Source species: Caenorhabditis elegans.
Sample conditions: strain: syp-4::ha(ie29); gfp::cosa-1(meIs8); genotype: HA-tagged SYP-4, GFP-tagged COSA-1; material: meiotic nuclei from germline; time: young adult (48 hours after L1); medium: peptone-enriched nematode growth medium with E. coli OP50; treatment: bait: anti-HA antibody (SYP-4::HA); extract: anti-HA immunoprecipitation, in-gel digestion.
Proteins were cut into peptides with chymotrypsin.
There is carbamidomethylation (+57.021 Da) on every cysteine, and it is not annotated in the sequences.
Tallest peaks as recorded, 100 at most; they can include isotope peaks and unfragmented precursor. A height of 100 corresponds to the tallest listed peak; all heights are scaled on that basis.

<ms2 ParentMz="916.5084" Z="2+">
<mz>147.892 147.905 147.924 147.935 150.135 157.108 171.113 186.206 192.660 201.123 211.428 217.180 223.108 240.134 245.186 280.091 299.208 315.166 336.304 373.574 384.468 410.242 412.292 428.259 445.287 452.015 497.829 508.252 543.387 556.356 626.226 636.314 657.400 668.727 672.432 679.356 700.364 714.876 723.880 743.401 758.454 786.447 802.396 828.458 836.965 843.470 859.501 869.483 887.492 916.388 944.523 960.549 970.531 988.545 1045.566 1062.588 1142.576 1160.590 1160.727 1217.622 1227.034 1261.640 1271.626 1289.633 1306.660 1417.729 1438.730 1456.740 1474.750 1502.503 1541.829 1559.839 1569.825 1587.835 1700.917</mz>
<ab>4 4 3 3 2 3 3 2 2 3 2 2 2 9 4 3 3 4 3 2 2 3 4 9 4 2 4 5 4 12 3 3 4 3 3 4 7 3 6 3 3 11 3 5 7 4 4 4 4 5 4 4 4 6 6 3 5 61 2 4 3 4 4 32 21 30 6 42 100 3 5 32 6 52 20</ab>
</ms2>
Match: RATVKTETTGDEKGIIL
Probability: 99%
Modified residues: none; Share of listed intensity explained: 76%; Backbone bonds with an ion: 13 of 16; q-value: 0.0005; Protein: Elongation factor G, mitochondrial (gfm-1, Q9XV52); Species: Caenorhabditis elegans; Observed mass: 1831.002 Da
Peaks accounted for:
171.11  int. GI
201.12  int. TV
245.19  y(2)
299.21  int. KGI
315.17  int. EKG
412.29  int. KGII
428.26  b(4)
543.39  y(5)
556.36  b(5)
636.31  b(12)-H2O++
657.40  b(6)
672.43  y(6)
700.36  b(13)-H2O++
758.45  a(7)
786.45  b(7)
859.50  a(8)
869.48  b(8)-H2O
887.49  b(8)
960.55  a(9)
970.53  b(9)-H2O
988.55  b(9)
1045.57  b(10)
1142.58  b(11)-H2O
1160.59  b(11)
1261.64  a(12)
1271.63  b(12)-H2O
1289.63  b(12)
1417.73  b(13)
1456.74  b(14)-H2O
1474.75  b(14)
1559.84  a(15)
1569.83  b(15)-H2O
1587.84  b(15)
1700.92  b(16)